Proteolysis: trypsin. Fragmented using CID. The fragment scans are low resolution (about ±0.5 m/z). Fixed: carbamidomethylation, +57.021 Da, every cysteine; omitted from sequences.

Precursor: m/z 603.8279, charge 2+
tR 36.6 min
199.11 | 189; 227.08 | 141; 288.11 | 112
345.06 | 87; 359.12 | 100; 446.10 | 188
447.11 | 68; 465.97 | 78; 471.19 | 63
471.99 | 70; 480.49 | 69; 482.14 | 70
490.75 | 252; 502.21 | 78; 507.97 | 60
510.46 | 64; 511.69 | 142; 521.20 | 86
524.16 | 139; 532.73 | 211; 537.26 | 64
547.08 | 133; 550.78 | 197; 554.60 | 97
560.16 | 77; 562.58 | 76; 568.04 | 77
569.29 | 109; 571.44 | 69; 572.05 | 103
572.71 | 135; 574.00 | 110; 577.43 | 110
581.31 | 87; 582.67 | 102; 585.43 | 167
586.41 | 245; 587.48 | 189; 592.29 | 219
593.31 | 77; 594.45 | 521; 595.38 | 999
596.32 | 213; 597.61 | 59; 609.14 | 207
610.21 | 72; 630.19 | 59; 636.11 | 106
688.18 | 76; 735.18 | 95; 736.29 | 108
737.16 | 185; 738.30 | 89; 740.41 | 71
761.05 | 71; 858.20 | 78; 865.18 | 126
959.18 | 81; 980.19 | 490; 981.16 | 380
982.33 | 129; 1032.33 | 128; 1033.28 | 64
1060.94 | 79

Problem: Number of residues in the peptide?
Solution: Its length is 10 residues.

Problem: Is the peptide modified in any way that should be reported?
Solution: No, nothing to report.

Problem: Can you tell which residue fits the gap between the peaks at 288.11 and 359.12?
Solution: Observed 71.01, residue mass 71.04, matched to alanine (A).

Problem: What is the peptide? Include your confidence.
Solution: LIDQQYSAIR
Certainty: very strong

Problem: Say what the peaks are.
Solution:
594.45 prec-H2O++
980.19 y8+
981.16 y8+ M+1
490.75 y8++
609.14 y5+
199.11 a2+
446.10 y4+
737.16 y6+
227.08 b2+
547.08 y9++
1032.33 b9+
865.18 y7+
288.11 y2+
359.12 y3+
738.30 y6+ M+1
610.21 y5+ M+1
761.05 b6+
447.11 y4+ M+1
1033.28 b9+ M+1

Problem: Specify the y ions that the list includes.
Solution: y2, y3, y4, y5, y6, y7, y8 and y9.

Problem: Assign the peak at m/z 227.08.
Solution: The signal at m/z 227.08 corresponds to b2+, namely the first 2 residues (LI), charge 1+.

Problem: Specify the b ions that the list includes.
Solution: b2, b6 and b9.